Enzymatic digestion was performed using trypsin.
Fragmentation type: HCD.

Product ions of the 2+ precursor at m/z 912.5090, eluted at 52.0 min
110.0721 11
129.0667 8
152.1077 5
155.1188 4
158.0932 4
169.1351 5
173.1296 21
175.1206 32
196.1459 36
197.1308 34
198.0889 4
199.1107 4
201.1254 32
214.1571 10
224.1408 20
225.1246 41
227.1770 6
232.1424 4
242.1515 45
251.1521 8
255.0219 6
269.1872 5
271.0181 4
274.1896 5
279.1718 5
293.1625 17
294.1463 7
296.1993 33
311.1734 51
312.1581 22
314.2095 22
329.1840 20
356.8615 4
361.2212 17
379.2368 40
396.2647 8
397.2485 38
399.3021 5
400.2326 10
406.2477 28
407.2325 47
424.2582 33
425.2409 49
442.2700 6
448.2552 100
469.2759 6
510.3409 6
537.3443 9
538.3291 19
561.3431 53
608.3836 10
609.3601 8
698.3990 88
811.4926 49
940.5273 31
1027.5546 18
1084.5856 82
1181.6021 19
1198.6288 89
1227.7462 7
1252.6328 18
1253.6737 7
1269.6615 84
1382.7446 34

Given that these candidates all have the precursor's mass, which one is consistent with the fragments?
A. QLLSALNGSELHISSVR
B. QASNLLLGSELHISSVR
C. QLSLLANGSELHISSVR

(C)
Matches (b and y ions) = 14 for A, 10 for B and 16 for C.

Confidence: 0.99
Peak identities: 110.0721 imm. H, 158.0932 y1-NH3+, 173.1296 int. LS-CO, 175.1206 y1+, 201.1254 int. LS, 214.1571 a2+, 224.1408 b2-H2O+, 225.1246 b2-NH3+, 227.1770 int. LL, 242.1515 b2+, 251.1521 int. LH, 274.1896 y2+, 296.1993 int. LSL-H2O, 311.1734 b3-H2O+, 312.1581 b3-NH3+, 314.2095 int. LSL, 329.1840 b3+, 361.2212 y3+, 424.2582 b4-H2O+, 425.2409 b4-NH3+, 442.2700 b4+, 448.2552 y4+, 537.3443 b5-H2O+, 538.3291 b5-NH3+, 561.3431 y5+, 608.3836 b6-H2O+, 609.3601 b6-NH3+, 698.3990 y6+, 811.4926 y7+, 940.5273 y8+, 1027.5546 y9+, 1084.5856 y10+, 1181.6021 y11-NH3+, 1198.6288 y11+, 1252.6328 y12-NH3+, 1269.6615 y12+, 1382.7446 y13+